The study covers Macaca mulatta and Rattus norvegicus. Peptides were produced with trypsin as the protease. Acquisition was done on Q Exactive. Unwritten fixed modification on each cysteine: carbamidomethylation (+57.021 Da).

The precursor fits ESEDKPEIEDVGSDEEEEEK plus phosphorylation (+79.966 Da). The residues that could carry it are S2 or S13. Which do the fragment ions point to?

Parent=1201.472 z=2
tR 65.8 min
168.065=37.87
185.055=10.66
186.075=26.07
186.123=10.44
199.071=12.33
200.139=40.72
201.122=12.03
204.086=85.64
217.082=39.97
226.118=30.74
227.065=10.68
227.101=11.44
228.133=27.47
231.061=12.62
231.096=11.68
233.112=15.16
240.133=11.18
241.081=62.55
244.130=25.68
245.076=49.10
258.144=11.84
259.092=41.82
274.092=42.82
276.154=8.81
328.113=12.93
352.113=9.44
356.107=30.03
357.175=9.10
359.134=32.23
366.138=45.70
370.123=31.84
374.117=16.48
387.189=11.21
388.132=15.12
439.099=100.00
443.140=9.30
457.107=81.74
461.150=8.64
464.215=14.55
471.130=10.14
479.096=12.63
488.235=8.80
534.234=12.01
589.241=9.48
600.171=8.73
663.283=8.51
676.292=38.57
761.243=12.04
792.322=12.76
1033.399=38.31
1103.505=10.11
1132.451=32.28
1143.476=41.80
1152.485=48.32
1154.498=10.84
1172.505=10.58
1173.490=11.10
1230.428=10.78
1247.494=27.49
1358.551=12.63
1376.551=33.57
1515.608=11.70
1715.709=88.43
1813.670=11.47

Site: S13. Peptide: ESEDKPEIEDVGS[+79.9663]DEEEEEK. Judged by b2 at 217.082, y10 at 1230.428 and y15 at 1813.670, the fit is to S13 and not to S2.

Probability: 99%
Fragment ions: b2-H2O = 199.071, b2 = 217.082, y2-H2O = 258.144, y2 = 276.154, b3-H2O = 328.113, internal DEE-H2O = 356.107, internal EEE-H2O = 370.123, internal DEE = 374.117, y3-H2O = 387.189, internal EEE = 388.132, b4-H2O = 443.140, b4 = 461.150, y4 = 534.234, b5 = 589.241, y5 = 663.283, y6 = 792.322, y9-H3PO4 = 1033.399, y10-H3PO4 = 1132.451, parent-H3PO4^2 = 1152.485, b10-H2O = 1154.498, b10 = 1172.505, y10 = 1230.428, y11-H3PO4 = 1247.494, y12-H3PO4 = 1376.551, y15-H3PO4 = 1715.709, y15 = 1813.670